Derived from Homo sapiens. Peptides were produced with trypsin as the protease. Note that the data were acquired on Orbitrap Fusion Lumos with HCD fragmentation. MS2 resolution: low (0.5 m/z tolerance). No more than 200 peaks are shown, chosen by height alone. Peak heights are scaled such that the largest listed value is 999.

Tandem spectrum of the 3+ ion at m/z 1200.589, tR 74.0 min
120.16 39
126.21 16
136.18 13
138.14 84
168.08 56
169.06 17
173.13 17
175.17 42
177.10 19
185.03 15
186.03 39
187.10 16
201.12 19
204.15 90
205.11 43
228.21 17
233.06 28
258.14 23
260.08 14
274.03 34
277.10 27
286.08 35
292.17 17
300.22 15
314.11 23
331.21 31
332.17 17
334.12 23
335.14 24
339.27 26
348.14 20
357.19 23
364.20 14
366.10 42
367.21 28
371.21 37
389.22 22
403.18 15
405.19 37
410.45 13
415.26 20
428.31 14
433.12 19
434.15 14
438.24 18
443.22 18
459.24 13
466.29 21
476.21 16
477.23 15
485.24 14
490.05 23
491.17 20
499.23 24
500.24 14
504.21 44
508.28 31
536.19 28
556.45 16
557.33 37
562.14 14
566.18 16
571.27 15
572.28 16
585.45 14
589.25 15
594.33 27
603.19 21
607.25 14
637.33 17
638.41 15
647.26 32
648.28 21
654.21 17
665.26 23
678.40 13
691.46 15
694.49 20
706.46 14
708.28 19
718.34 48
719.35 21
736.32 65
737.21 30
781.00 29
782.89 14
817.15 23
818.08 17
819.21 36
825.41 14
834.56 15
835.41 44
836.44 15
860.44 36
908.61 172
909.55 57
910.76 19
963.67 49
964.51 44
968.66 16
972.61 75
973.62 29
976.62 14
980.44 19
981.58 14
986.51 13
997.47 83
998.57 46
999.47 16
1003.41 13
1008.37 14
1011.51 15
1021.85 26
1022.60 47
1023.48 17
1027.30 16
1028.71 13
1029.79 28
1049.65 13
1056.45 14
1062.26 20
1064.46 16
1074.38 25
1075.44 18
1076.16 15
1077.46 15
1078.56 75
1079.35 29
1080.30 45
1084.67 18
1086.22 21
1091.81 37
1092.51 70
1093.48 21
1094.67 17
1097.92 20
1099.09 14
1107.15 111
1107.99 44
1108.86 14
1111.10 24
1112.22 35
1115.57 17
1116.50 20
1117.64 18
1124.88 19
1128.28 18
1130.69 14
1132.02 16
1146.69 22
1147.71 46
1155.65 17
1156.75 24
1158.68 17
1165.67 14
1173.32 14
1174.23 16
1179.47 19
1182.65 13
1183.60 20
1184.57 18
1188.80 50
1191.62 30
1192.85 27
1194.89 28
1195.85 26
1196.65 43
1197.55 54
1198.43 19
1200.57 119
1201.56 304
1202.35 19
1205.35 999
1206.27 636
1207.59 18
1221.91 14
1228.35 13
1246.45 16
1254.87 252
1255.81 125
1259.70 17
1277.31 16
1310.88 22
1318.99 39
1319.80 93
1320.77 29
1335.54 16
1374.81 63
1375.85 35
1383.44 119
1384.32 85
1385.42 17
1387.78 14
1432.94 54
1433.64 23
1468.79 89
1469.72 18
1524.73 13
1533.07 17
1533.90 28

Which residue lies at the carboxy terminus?
Arginine, R.

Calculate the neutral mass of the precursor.
3598.745 Da = 3 × (m/z − 1.00728).

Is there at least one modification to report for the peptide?
No modification to report.

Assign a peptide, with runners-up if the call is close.
ECVGFEAVQEVPVGLVQPASATLYDYYNPERR, high

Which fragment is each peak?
[(175.17, "y1"), (331.21, "y2"), (557.33, "y4"), (997.47, "y7"), (908.61, "y15++"), (972.61, "y16++"), (1078.56, "y18++"), (1107.15, "y19++"), (1156.75, "y20++"), (1205.35, "y21++"), (1254.87, "y22++"), (1383.44, "y24++"), (1432.94, "y25++"), (233.06, "b2"), (389.22, "b4"), (536.19, "b5"), (665.26, "b6"), (736.32, "b7"), (835.41, "b8"), (1092.51, "b10"), (1191.62, "b11"), (647.26, "b6-H2O"), (718.34, "b7-H2O"), (120.16, "Imm-F"), (719.35, "b7-H2O isotope"), (737.21, "b7 isotope"), (836.44, "b8 isotope"), (998.57, "y7 isotope"), (1093.48, "b10 isotope")]

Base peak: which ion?
The peak at m/z 1205.35 is y21++: the last 21 residues (PVGLVQPASATLYDYYNPERR), charge 2+.

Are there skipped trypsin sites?
Number missed: 1, directly after R31.

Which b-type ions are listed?
b2, b4, b5, b6, b7, b8, b10 and b11.

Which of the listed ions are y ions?
y1, y2, y4, y7, y15, y16, y18, y19, y20, y21, y22, y24 and y25.